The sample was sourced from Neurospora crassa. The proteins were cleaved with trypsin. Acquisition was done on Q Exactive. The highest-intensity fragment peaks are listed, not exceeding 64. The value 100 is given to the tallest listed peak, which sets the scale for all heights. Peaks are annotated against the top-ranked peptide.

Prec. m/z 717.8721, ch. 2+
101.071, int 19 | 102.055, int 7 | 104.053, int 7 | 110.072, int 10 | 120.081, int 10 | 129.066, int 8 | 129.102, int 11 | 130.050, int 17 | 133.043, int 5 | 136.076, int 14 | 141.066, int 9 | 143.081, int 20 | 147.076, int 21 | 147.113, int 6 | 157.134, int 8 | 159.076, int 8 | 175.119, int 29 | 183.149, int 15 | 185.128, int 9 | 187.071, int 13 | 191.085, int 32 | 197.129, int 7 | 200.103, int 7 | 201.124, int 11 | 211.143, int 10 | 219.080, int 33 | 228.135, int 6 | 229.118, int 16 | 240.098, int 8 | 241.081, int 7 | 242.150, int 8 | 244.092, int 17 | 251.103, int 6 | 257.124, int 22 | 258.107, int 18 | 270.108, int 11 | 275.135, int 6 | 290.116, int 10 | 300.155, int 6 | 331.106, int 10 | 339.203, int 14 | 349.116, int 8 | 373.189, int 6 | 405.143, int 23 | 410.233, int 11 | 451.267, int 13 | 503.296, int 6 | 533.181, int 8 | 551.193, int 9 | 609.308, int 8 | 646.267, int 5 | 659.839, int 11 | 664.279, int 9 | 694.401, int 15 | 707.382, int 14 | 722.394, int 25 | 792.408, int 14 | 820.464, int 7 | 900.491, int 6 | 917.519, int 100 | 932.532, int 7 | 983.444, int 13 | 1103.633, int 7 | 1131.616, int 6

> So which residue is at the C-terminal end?
Arginine, written R.

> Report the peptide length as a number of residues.
The peptide has 14 residues.

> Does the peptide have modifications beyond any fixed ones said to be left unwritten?
Negative.

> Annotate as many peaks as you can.
* 104.053 = imm(M)
* 120.081 = imm(F)
* 175.119 = y1
* 191.085 = a2
* 219.080 = b2
* 290.116 = b3
* 300.155 = internal ADI
* 405.143 = b4
* 503.296 = y5
* 707.382 = y7
* 820.464 = y8
* 900.491 = y9-NH3
* 917.519 = y9

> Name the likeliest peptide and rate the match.
SMADIPLGFGVTAR - 99%